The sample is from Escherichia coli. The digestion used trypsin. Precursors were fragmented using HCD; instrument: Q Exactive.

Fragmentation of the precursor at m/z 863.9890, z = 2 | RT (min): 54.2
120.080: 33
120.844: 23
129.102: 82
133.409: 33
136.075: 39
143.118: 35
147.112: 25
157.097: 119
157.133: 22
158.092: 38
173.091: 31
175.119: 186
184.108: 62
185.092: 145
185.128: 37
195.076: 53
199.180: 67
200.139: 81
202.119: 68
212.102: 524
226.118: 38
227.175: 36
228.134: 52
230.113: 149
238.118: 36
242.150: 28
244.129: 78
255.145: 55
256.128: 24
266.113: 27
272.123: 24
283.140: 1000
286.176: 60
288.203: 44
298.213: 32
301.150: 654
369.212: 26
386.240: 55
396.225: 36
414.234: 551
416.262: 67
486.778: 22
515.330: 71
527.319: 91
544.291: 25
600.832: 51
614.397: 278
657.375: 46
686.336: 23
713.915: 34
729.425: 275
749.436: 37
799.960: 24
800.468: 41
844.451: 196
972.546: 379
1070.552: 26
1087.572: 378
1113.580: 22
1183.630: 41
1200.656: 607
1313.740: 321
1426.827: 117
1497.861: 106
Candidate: (+57.02)-ATALILDKDDVVQLR (strong)
Molecular formula: C75H131N21O25
Monoisotopic mass: 1725.9625 Da
Mass error: +0.5 ppm
Share of listed intensity explained: 89%
Backbone bonds with an ion: 14 of 14
Protein: Multidrug resistance protein MdtE (mdtE, P37636)
Residues: 317-331
Observed mass: 1725.963 Da
Residues whose order the peaks leave open: none
Identified fragments:
120.080: 33 ?
120.844: 23 ?
129.102: 82 ?
133.409: 33 ?
136.075: 39 ?
143.118: 35 ?
147.112: 25 ?
157.097: 119 ?
157.133: 22 AL-CO internal
158.092: 38 y1-NH3
173.091: 31 TA internal
175.119: 186 y1
184.108: 62 ?
185.092: 145 ?
185.128: 37 AL internal
195.076: 53 ?
199.180: 67 LI-CO internal
200.139: 81 VQ-CO internal
202.119: 68 a2
212.102: 524 b2-H2O
226.118: 38 ?
227.175: 36 LI internal
228.134: 52 VQ internal
230.113: 149 b2
238.118: 36 ?
242.150: 28 QL internal
244.129: 78 DK internal
255.145: 55 ?
256.128: 24 ?
266.113: 27 ?
272.123: 24 ?
283.140: 1000 b3-H2O
286.176: 60 TAL internal
288.203: 44 y2
298.213: 32 ALI internal
301.150: 654 b3
369.212: 26 ?
386.240: 55 a4
396.225: 36 b4-H2O
414.234: 551 b4
416.262: 67 y3
486.778: 22 y8^2
515.330: 71 y4
527.319: 91 b5
544.291: 25 y9^2
600.832: 51 y10^2
614.397: 278 y5
657.375: 46 y11^2
686.336: 23 ?
713.915: 34 y12^2
729.425: 275 y6
749.436: 37 y13^2
799.960: 24 y14^2
800.468: 41 y14^2+i
844.451: 196 y7
972.546: 379 y8
1070.552: 26 y9-NH3
1087.572: 378 y9
1113.580: 22 b10
1183.630: 41 y10-NH3
1200.656: 607 y10
1313.740: 321 y11
1426.827: 117 y12
1497.861: 106 y13